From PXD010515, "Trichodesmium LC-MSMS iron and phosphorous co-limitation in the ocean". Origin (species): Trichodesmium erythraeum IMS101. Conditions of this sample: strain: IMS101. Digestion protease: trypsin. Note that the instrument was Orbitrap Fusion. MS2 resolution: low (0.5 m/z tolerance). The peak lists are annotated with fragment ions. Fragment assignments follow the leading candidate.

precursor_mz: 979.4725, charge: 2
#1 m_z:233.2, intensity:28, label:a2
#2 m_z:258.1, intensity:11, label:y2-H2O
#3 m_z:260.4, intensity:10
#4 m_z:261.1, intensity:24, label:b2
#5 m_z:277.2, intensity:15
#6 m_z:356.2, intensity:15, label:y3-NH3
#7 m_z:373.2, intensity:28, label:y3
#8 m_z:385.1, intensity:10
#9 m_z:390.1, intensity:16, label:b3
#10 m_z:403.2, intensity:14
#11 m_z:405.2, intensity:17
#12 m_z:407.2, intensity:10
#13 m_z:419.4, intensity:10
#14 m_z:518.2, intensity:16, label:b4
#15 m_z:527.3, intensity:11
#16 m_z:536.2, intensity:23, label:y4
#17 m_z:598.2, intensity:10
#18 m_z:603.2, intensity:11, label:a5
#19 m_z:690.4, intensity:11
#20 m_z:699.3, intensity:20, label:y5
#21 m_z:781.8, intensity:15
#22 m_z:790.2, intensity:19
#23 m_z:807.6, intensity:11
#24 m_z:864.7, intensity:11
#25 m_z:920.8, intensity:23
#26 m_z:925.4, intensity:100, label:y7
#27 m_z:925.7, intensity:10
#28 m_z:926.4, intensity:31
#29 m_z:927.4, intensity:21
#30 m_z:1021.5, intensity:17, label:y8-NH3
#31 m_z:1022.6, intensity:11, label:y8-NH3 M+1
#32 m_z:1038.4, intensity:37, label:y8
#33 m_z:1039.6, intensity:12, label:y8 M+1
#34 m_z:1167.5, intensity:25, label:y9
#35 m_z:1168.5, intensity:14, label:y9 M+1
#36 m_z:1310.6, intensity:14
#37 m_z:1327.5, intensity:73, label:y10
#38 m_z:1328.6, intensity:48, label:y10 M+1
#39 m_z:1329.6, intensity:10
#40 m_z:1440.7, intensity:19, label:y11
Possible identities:
1. LFEQIC[Carbamidomethyl]ELPEYYPTR: high, 99%
Theoretical neutral mass: 1956.9292 Da; Precursor error: +0.7 ppm; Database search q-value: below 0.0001; Residues the ladder does not order: L1-F2, P9-E10, P13-R15